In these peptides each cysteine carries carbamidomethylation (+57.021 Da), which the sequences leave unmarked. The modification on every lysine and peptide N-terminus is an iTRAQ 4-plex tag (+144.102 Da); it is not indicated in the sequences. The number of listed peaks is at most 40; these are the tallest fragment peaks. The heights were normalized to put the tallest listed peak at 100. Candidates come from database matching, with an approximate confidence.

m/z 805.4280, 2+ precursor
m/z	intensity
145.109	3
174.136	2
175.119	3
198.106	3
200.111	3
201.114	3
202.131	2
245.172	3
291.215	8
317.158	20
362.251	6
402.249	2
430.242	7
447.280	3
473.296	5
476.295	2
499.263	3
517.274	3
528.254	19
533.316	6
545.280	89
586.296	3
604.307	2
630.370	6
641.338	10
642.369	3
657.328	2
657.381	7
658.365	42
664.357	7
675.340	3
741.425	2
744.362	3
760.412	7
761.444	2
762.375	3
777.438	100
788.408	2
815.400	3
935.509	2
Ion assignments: 175.119 [y1] | 675.340 [y5] | 762.375 [y6] | 664.357 [b4] | 777.438 [b5] | 935.509 [b7] | 744.362 [y6-H2O] | 815.400 [y7-H2O] | 760.412 [b5-NH3] | 145.109 [intact tag]
Proposed sequence: RFSEIASNTERR
Estimated confidence: strong
PTMs: only the fixed ones
Elemental formula: C64[13C]3H112N23[15N]O22
Share of listed intensity explained: 33%
Protein: Chitinase-3-like protein 1 (Chi3l1, Q61362)
Protein's organism: Mus musculus
Measured neutral mass: 1608.841 Da

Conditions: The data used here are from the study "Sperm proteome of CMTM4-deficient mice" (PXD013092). Sample organism: Mus musculus. Experimental condition: material: sperm; itraq mix: Cmtm4 knockout and wild type. Cleavage enzyme: trypsin. Mass spectrometer: Q Exactive.